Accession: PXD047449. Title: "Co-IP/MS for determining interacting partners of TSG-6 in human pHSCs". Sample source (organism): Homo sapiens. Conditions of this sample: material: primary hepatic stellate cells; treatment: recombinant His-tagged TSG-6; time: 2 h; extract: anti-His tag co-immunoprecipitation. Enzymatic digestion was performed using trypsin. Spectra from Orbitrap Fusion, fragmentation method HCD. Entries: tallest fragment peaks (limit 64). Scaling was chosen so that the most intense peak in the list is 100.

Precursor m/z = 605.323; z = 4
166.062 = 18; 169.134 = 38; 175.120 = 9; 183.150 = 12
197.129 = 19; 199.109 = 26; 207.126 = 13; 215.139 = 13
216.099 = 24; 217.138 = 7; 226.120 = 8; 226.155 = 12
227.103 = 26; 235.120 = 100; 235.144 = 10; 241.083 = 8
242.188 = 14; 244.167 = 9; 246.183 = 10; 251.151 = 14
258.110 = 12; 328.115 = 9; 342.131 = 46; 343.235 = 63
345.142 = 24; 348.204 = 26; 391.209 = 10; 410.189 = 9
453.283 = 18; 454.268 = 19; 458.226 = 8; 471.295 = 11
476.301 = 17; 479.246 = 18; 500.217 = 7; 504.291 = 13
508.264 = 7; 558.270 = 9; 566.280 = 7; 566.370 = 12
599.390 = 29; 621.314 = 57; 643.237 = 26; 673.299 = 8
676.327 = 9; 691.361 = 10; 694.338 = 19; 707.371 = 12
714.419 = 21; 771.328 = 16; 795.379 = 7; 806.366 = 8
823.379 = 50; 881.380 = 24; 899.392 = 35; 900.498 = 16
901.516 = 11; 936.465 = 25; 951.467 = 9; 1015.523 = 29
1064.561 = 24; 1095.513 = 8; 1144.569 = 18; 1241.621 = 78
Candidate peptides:
* IKPHLMSQELPEDWDKQPVK - 0.99
Calculated monoisotopic mass: 2417.2413 Da; Intensity explained: 48%; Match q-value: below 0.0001; Taxon: Homo sapiens; Neutral mass: 2417.263 Da
What each peak is:
166.062 = 18 (?); 169.134 = 38 (?); 175.120 = 9 (?); 183.150 = 12 (?)
197.129 = 19 (?); 199.109 = 26 (?); 207.126 = 13 (?); 215.139 = 13 (?)
216.099 = 24 (?); 217.138 = 7 (?); 226.120 = 8 (?); 226.155 = 12 (?)
227.103 = 26 (?); 235.120 = 100 (?); 235.144 = 10 (?); 241.083 = 8 (?)
242.188 = 14 (b2); 244.167 = 9 (?); 246.183 = 10 (y2); 251.151 = 14 (?)
258.110 = 12 (?); 328.115 = 9 (?); 342.131 = 46 (internal-PED); 343.235 = 63 (y3)
345.142 = 24 (internal-SQE); 348.204 = 26 (internal-PHL); 391.209 = 10 (?); 410.189 = 9 (?)
453.283 = 18 (y4-H2O); 454.268 = 19 (y4-NH3); 458.226 = 8 (internal-SQEL); 471.295 = 11 (y4)
476.301 = 17 (b4); 479.246 = 18 (internal-PHLM); 500.217 = 7 (?); 504.291 = 13 (?)
508.264 = 7 (y8 2+); 558.270 = 9 (internal-WDKQ); 566.280 = 7 (internal-PHLMS); 566.370 = 12 (?)
599.390 = 29 (y5); 621.314 = 57 (y10 2+); 643.237 = 26 (internal-PEDWD); 673.299 = 8 (?)
676.327 = 9 (?); 691.361 = 10 (?); 694.338 = 19 (internal-PHLMSQ); 707.371 = 12 (?)
714.419 = 21 (y6); 771.328 = 16 (?); 795.379 = 7 (?); 806.366 = 8 (?)
823.379 = 50 (?); 881.380 = 24 (?); 899.392 = 35 (?); 900.498 = 16 (y7)
901.516 = 11 (?); 936.465 = 25 (?); 951.467 = 9 (?); 1015.523 = 29 (y8)
1064.561 = 24 (b9); 1095.513 = 8 (?); 1144.569 = 18 (y9); 1241.621 = 78 (y10)